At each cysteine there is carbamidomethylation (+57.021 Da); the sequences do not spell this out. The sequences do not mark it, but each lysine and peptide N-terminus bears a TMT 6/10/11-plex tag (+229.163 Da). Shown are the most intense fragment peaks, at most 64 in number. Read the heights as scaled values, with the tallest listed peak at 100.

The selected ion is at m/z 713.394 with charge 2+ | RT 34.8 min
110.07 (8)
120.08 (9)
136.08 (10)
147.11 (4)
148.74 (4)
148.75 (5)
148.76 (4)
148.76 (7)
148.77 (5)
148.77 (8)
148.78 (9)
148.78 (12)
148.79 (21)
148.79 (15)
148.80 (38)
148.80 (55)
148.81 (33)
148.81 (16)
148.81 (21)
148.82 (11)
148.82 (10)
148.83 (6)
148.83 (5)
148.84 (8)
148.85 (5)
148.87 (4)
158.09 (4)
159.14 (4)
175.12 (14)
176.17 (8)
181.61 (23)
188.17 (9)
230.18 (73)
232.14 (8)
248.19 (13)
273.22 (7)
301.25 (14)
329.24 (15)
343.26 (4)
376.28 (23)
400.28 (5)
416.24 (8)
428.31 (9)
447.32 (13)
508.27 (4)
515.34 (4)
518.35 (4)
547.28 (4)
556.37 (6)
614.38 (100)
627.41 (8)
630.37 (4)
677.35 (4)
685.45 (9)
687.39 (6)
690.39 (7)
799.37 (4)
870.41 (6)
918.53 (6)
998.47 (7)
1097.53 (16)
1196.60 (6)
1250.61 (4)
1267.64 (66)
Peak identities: y10 at 1097.53, y1 at 175.12, imm(F) at 120.08, b2 at 428.31, y2 at 232.14, b4 at 627.41, y9 at 998.47, b7 at 918.53, b3 at 556.37, y8 at 870.41, y1-NH3 at 158.09, y7 at 799.37
Suggested sequence: VVQAFSGFEGR
Probability correct: 90%
Modified residues: only the fixed ones; Chemical formula: C62[13C]4H101N16[15N]O18; Backbone bonds with an ion: 7 of 10; Source protein: Transcription termination/antitermination protein NusG (nusG, P0AFG1); Observed mass: 1424.773 Da; Termini: one end was not made by the enzyme; Order not shown by the fragments: F5-G7, F8-E9

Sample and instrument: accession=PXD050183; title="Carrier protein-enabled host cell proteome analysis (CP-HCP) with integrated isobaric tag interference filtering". The sample was sourced from Escherichia coli. Sample details: strain: DH5-alpha; material: cell lysate digest; medium: LB broth. Proteins were digested with trypsin. The spectra come from Orbitrap Fusion, and fragmentation was by HCD.